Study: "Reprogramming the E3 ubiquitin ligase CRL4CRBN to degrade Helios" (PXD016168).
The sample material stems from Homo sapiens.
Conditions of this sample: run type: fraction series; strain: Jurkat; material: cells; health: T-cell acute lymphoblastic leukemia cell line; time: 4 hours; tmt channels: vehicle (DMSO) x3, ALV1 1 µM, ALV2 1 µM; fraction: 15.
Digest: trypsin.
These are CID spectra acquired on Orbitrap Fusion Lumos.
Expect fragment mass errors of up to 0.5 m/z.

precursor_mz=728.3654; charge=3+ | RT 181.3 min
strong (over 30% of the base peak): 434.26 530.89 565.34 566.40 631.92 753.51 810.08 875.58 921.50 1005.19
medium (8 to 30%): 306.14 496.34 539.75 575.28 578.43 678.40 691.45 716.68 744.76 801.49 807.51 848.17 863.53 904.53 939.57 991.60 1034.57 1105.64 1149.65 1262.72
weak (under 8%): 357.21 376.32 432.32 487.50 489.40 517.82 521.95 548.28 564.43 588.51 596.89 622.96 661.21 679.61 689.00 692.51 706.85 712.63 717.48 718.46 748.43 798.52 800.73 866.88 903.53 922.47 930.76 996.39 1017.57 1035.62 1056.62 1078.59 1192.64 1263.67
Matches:
1. (+229.16)-AYNIGDQSAINELMQMR: almost certain
PTMs: a TMT 6/10/11-plex tag on the N-terminus
Molecular formula: C89[13C]4H152N25[15N]O30S2
Theoretical neutral mass: 2182.0714 Da
Bonds covered: 14 of 16
Protein's organism: Homo sapiens
Observed mass: 2182.074 Da
Order not shown by the fragments: A1-N3
Interpreted peaks:
y2 306.14
y3 434.26
b7²⁺ 496.34
y8²⁺ 517.82
b8-H2O²⁺ 530.89
b8²⁺ 539.75
y4-NH3 548.28
y4 565.34
b9-H2O²⁺ 566.40
b9²⁺ 575.28
b3 578.43
y10²⁺ 596.89
b10-H2O²⁺ 622.96
b10²⁺ 631.92
y5 678.40
b11²⁺ 689.00
b4 691.45
b4 13C 692.51
b5 748.43
b12²⁺ 753.51
y6 807.51
b13²⁺ 810.08
b6 863.53
b14²⁺ 875.58
y7-H2O 903.53
y7-NH3 904.53
y7 921.50
y7 13C 922.47
b15²⁺ 939.57
b7 991.60
b16²⁺ 1005.19
y8-NH3 1017.57
y8 1034.57
y8 13C 1035.62
b8 1078.59
y9 1105.64
b9 1149.65
y10 1192.64
b10 1262.72
b10 13C 1263.67